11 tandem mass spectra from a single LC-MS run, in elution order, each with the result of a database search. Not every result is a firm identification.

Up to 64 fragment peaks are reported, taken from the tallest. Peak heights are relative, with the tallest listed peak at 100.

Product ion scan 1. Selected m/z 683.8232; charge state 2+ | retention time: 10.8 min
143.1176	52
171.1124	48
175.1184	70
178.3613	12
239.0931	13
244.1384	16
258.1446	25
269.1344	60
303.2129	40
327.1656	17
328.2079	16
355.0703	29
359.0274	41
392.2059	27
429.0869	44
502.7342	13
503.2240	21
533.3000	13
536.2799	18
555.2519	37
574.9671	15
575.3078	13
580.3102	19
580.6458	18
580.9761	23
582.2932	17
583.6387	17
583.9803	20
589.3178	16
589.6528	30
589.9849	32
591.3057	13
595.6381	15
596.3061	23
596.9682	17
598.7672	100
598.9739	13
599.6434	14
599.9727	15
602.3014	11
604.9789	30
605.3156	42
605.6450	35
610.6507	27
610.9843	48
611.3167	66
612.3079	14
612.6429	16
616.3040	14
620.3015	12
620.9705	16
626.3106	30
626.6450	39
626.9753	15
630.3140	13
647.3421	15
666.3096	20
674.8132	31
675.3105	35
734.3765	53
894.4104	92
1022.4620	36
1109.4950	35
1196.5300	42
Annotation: 143.1176 -> a2, 171.1124 -> b2, 175.1184 -> y1, 258.1446 -> b3, 303.2129 -> y2, 327.1656 -> b4-H2O, 502.7342 -> y8-H2O++, 503.2240 -> y8-NH3++, 533.3000 -> y4, 555.2519 -> y9++, 598.7672 -> y10++, 630.3140 -> y5-NH3, 647.3421 -> y5, 674.8132 -> p-H2O++, 675.3105 -> p-NH3++, 734.3765 -> y6, 894.4104 -> y7, 1022.4620 -> y8, 1109.4950 -> y9, 1196.5300 -> y10
Putative peptide: GLSSQC(cam)SNTEKR (confidence 99%)
Cleavages seen: 9 of 11
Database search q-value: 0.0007

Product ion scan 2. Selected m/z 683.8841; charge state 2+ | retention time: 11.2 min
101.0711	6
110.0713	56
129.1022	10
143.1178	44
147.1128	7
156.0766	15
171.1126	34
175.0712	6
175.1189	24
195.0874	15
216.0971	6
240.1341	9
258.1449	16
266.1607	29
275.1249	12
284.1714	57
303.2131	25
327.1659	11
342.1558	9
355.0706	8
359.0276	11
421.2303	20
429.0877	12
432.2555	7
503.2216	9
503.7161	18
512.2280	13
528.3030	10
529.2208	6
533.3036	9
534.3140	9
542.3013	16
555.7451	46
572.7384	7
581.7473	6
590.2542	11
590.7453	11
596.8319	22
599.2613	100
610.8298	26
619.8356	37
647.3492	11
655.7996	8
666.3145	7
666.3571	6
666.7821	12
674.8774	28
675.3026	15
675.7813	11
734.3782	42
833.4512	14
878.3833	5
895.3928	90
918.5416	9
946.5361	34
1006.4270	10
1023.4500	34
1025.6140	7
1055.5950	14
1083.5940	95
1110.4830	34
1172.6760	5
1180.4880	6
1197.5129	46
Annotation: 110.0713 -> imm(H), 129.1022 -> y1-H2O, 147.1128 -> y1, 195.0874 -> b2, 266.1607 -> y2-H2O, 284.1714 -> y2, 342.1558 -> b3, 421.2303 -> y3, 534.3140 -> y4, 542.3013 -> b9++, 610.8298 -> b10++, 674.8774 -> p-H2O++, 734.3782 -> b6, 833.4512 -> b7, 918.5416 -> a8, 946.5361 -> b8, 1025.6140 -> y8, 1055.5950 -> a9, 1083.5940 -> b9, 1172.6760 -> y9
Putative peptide: GHFHRVVIHHK (confidence 98%)
Cleavages seen: 7 of 10
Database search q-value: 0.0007
Likely also present: GLSSQC(cam)SNTEKR/2 at m/z 683.82, with 171.1126 -> b2, 175.1189 -> y1, 258.1449 -> b3, 303.2131 -> y2, 432.2555 -> y3, 533.3036 -> y4, 647.3492 -> y5

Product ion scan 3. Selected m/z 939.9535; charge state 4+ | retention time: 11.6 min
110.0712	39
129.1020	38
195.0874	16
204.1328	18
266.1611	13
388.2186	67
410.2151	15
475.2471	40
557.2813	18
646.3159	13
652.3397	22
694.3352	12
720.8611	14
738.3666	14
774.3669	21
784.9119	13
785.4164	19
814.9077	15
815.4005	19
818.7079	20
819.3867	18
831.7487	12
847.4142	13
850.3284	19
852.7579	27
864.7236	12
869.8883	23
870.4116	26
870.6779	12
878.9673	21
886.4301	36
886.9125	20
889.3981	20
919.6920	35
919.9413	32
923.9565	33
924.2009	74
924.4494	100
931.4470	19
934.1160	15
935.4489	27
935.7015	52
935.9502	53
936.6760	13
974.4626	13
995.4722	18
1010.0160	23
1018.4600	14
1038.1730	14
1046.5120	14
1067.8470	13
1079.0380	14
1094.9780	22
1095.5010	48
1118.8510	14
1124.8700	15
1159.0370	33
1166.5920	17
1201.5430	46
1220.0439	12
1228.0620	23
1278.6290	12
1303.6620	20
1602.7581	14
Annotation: 110.0712 -> imm(H), 129.1020 -> y1-H2O, 195.0874 -> internal GH, 204.1328 -> y2, 266.1611 -> internal HK, 388.2186 -> y4, 410.2151 -> b4, 475.2471 -> y5, 557.2813 -> b5, 646.3159 -> y7, 652.3397 -> b11++, 694.3352 -> b6, 720.8611 -> b12++, 738.3666 -> b20+++, 774.3669 -> y8, 784.9119 -> b13++, 785.4164 -> b13++ isotope, 818.7079 -> y24+++, 852.7579 -> b23+++, 869.8883 -> y17++, 889.3981 -> y9, 923.9565 -> p-CH4SO++++, 924.2009 -> p-CH4SO++++ isotope, 924.4494 -> p-CH4SO++++ 2nd isotope, 935.4489 -> p-H2O++++, 935.7015 -> p-NH3++++, 935.9502 -> p-NH3++++ isotope, 1010.0160 -> b18++, 1094.9780 -> y22++, 1159.0370 -> y23++, 1166.5920 -> b10, 1201.5430 -> y12, 1278.6290 -> b23++, 1303.6620 -> b11
Putative peptide: SKGHFHM(ox)IVIHHKGGQAHHGTQNPSQDQGNSPSGK (confidence 90%)
Cleavages seen: 16 of 34
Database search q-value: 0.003

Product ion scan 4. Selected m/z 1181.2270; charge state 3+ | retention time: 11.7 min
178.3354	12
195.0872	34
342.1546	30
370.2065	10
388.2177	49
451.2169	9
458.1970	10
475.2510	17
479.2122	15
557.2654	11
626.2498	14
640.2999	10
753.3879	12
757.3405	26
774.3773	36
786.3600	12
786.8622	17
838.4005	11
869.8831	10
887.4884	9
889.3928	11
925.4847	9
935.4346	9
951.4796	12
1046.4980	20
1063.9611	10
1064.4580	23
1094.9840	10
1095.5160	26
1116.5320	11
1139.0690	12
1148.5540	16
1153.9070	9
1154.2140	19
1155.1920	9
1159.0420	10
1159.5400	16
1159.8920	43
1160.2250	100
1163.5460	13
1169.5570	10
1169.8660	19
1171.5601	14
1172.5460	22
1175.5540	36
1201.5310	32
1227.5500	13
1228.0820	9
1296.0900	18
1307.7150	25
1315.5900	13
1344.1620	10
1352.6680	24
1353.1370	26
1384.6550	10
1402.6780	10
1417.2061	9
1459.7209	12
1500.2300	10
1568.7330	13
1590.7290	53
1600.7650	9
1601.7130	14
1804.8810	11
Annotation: 195.0872 -> b2, 342.1546 -> b3, 370.2065 -> y4-H2O, 388.2177 -> y4, 451.2169 -> a4, 475.2510 -> y5, 479.2122 -> b4, 626.2498 -> b5, 757.3405 -> y8-NH3, 774.3773 -> y8, 838.4005 -> b7, 869.8831 -> y17++, 887.4884 -> b8-CH4SO, 889.3928 -> y9, 951.4796 -> b8, 1094.9840 -> y22++, 1116.5320 -> y31+++, 1159.0420 -> y23++, 1159.5400 -> y23++ isotope, 1159.8920 -> p-CH4SO+++, 1160.2250 -> p-CH4SO+++ isotope, 1175.5540 -> p-NH3+++, 1201.5310 -> y12, 1227.5500 -> y24++, 1296.0900 -> y25++, 1315.5900 -> y13, 1384.6550 -> b25++, 1568.7330 -> b29-H2O++, 1600.7650 -> y30++, 1601.7130 -> y16
Putative peptide: GHFHM(ox)IVIHHKGGQAHHGTQNPSQDQGNSPSGK (confidence 99%)
Cleavages seen: 17 of 32
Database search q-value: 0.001

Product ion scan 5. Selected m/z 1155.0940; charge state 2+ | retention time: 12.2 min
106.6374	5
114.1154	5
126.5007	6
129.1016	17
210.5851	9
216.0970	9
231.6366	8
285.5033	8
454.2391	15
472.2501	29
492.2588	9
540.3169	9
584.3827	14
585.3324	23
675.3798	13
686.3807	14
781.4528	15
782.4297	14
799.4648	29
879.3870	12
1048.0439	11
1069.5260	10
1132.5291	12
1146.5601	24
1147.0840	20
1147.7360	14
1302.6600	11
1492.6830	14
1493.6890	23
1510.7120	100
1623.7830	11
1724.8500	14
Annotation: 129.1016 -> y1-H2O, 216.0970 -> b2, 454.2391 -> b4-H2O, 472.2501 -> b4, 585.3324 -> b5, 675.3798 -> y6, 686.3807 -> b6, 781.4528 -> b7-H2O, 799.4648 -> b7, 1069.5260 -> y9, 1493.6890 -> y13-NH3, 1510.7120 -> y13, 1724.8500 -> y15
Putative peptide: SQKQITIPSQEQEHSQKANK (confidence 90%)
Cleavages seen: 7 of 19
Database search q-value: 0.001

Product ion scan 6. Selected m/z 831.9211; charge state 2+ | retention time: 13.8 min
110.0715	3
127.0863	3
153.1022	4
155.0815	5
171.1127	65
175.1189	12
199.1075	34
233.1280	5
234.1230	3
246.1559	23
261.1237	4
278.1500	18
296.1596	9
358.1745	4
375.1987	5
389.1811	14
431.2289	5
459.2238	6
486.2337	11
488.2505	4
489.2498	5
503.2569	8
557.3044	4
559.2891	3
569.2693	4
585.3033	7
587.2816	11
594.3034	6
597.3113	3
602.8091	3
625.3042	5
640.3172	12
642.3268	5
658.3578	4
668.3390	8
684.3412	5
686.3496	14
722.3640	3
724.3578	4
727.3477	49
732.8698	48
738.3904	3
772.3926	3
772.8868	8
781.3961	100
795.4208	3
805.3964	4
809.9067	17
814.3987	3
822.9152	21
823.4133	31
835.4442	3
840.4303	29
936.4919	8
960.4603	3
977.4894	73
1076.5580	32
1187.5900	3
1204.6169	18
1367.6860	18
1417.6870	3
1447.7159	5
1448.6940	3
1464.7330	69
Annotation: 110.0715 -> imm(H), 171.1127 -> a2, 175.1189 -> y1, 199.1075 -> b2, 233.1280 -> internal PY-CO, 246.1559 -> y2, 261.1237 -> internal PY, 278.1500 -> b3-H2O, 296.1596 -> b3, 358.1745 -> y3-NH3, 375.1987 -> y3, 389.1811 -> internal PYQ, 431.2289 -> a4, 459.2238 -> b4, 486.2337 -> y4-NH3, 488.2505 -> internal PYQV, 489.2498 -> y8++, 503.2569 -> y4, 559.2891 -> a5, 569.2693 -> b5-H2O, 585.3033 -> internal PPYQV, 587.2816 -> b5, 594.3034 -> y10-NH3++, 602.8091 -> y10++, 625.3042 -> internal PYQVH, 640.3172 -> y5, 658.3578 -> a6, 668.3390 -> b6-H2O, 684.3412 -> y11++, 686.3496 -> b6, 722.3640 -> internal PPYQVH, 724.3578 -> y12-NH3++, 727.3477 -> y6, 732.8698 -> y12++, 738.3904 -> internal PYQVHI, 772.3926 -> y13-H2O++, 772.8868 -> y13-NH3++, 781.3961 -> y13++, 805.3964 -> b7-H2O, 822.9152 -> p-H2O++, 823.4133 -> b7, 840.4303 -> y7, 936.4919 -> b8, 960.4603 -> y8-NH3, 977.4894 -> y8, 1076.5580 -> y9, 1187.5900 -> y10-NH3, 1204.6169 -> y10, 1367.6860 -> y11, 1417.6870 -> b12, 1447.7159 -> y12-NH3, 1464.7330 -> y12
Putative peptide: TPPYQVHISHQEAR (confidence 99%)
Cleavages seen: 13 of 13
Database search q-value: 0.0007

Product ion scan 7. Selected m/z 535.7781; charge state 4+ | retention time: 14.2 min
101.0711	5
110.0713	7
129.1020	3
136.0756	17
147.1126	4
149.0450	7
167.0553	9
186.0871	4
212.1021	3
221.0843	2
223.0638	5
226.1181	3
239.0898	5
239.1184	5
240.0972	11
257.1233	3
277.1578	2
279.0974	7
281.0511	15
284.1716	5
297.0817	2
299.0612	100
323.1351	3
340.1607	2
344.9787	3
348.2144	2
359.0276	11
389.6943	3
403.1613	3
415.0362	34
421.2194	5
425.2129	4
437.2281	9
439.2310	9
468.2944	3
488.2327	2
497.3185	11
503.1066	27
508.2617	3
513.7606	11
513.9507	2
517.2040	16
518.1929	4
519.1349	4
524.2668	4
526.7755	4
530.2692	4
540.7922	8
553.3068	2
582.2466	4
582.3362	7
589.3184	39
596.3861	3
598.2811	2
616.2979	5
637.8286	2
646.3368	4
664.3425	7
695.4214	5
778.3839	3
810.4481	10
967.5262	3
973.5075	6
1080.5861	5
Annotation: 101.0711 -> imm(Q), 110.0713 -> imm(H), 129.1020 -> y1-H2O, 147.1126 -> y1, 340.1607 -> internal PQN, 389.6943 -> b7++, 421.2194 -> b4-H2O, 425.2129 -> b8++, 439.2310 -> b4, 497.3185 -> y4, 540.7922 -> y10++, 582.2466 -> internal PPSGQD, 589.3184 -> y11++, 596.3861 -> y5, 637.8286 -> y12-NH3++, 646.3368 -> y12++, 664.3425 -> b6, 778.3839 -> b7, 1080.5861 -> y10
Putative peptide: HTLSPQNANPPSGQDVPRPK (confidence 99%)
Cleavages seen: 9 of 19
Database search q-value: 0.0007

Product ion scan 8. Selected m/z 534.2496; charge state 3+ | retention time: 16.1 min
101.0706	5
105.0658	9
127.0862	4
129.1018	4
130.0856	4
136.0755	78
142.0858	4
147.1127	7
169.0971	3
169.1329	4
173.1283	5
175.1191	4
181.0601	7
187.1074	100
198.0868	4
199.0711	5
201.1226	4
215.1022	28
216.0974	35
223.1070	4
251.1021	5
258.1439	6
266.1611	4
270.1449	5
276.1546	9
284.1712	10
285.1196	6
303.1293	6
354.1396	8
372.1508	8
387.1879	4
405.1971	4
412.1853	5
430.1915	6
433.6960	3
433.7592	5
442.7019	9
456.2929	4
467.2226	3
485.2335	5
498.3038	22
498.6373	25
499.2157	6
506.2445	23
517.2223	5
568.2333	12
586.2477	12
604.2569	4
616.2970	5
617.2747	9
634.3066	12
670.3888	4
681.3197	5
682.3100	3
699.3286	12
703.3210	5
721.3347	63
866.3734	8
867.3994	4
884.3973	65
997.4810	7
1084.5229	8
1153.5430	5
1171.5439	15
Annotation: 101.0706 -> imm(Q), 129.1018 -> y1-H2O, 130.0856 -> y1-NH3, 136.0755 -> imm(Y), 147.1127 -> y1, 173.1283 -> internal SI-CO, 187.1074 -> a2, 198.0868 -> internal SQ-H2O, 201.1226 -> internal SI, 215.1022 -> b2, 216.0974 -> internal SQ, 223.1070 -> internal YS-CO, 251.1021 -> internal YS, 258.1439 -> y2-H2O, 276.1546 -> y2, 285.1196 -> internal SQS-H2O, 303.1293 -> internal SQS, 387.1879 -> y3-H2O, 405.1971 -> y3, 412.1853 -> b4-H2O, 430.1915 -> b4, 433.6960 -> y7-H2O++, 442.7019 -> y7++, 499.2157 -> b5-H2O, 506.2445 -> y4, 517.2223 -> b5, 586.2477 -> b6-H2O, 604.2569 -> b6, 616.2970 -> y5-H2O, 617.2747 -> y5-NH3, 634.3066 -> y5, 699.3286 -> b7-H2O, 703.3210 -> y6-H2O, 721.3347 -> y6, 884.3973 -> y7, 997.4810 -> y8, 1084.5229 -> y9, 1153.5430 -> y10-H2O, 1171.5439 -> y10
Putative peptide: DVSQSSIYSQTEEK (confidence 99%)
Cleavages seen: 11 of 13
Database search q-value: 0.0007

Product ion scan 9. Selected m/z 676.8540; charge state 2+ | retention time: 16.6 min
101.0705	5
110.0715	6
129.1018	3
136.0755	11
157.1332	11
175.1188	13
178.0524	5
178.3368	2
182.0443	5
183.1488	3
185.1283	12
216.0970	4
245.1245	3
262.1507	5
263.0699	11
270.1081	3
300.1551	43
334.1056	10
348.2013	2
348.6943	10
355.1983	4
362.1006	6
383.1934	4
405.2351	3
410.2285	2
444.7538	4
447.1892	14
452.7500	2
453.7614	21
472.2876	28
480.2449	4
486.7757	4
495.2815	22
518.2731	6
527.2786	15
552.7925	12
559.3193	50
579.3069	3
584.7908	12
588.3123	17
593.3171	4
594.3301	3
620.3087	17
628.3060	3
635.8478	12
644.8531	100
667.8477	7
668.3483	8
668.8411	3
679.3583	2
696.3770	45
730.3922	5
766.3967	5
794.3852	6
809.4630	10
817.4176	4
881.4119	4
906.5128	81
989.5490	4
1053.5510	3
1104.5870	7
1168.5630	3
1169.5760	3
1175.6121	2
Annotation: 110.0715 -> imm(H), 157.1332 -> a2, 175.1188 -> y1, 185.1283 -> b2, 245.1245 -> y2-NH3, 262.1507 -> y2, 263.0699 -> internal DM(ox), 300.1551 -> b3, 334.1056 -> internal ADM(ox), 348.2013 -> internal PLH, 348.6943 -> y6++, 383.1934 -> b4-CH4SO, 405.2351 -> y7++, 444.7538 -> y8-H2O++, 447.1892 -> b4, 453.7614 -> y8++, 472.2876 -> y4, 480.2449 -> b5-CH4SO, 495.2815 -> y9-CH4SO++, 518.2731 -> y9-H2O++, 527.2786 -> y9++, 552.7925 -> y10-CH4SO++, 559.3193 -> y5, 584.7908 -> y10++, 588.3123 -> y11-CH4SO++, 620.3087 -> y11++, 644.8531 -> p-CH4SO++, 667.8477 -> p-H2O++, 668.3483 -> p-H2O++ isotope, 679.3583 -> y6-NH3, 696.3770 -> y6, 730.3922 -> b7-CH4SO, 794.3852 -> b7, 809.4630 -> y7, 817.4176 -> b8-CH4SO, 881.4119 -> b8, 906.5128 -> y8, 989.5490 -> y9-CH4SO, 1053.5510 -> y9, 1175.6121 -> y11-CH4SO
Putative peptide: IADM(ox)PLHSPLSR (confidence 99%)
Cleavages seen: 10 of 11
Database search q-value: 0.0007

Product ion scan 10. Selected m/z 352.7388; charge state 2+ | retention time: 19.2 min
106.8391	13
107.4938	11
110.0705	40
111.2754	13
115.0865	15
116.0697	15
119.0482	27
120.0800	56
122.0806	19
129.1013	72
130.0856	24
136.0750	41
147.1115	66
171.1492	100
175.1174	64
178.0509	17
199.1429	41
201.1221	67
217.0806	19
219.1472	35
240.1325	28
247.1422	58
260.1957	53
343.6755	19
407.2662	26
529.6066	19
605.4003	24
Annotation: -
Putative peptide: unassigned

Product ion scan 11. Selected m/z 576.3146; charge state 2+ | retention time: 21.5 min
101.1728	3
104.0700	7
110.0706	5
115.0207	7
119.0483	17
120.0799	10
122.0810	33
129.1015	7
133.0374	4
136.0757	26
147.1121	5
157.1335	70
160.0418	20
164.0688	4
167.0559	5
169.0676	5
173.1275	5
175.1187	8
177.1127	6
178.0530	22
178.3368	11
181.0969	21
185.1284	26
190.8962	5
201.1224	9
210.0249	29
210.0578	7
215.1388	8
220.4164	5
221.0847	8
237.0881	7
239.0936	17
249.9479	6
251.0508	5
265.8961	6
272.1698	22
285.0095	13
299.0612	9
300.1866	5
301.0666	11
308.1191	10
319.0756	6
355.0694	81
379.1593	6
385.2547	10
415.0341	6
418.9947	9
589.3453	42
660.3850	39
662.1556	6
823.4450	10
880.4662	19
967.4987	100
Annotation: 120.0799 -> imm(F), 136.0757 -> imm(Y), 157.1335 -> a2, 173.1275 -> internal IS-CO, 175.1187 -> y1, 185.1284 -> b2, 201.1224 -> internal IS, 272.1698 -> y2, 379.1593 -> internal SGYA, 385.2547 -> y3, 589.3453 -> y5, 660.3850 -> y6, 823.4450 -> y7, 967.4987 -> y9
Putative peptide: AISGYAGFIPR (confidence 99%)
Cleavages seen: 7 of 10
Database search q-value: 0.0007

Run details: Sample source (organism): Homo sapiens. The study assesses protamine isoforms and post-translational modifications in human sperm to find how they differ in infertile men with reduced sperm motility or low sperm count. Sperm from fertile normozoospermic men, infertile asthenozoospermic men and infertile oligoasthenoteratozoospermic men were analysed by top-down and bottom-up LC-MS. These bottom-up runs digest gel-isolated protamine bands with trypsin, chymotrypsin or elastase. Digestion protease: trypsin. Data acquired on Orbitrap Fusion Lumos.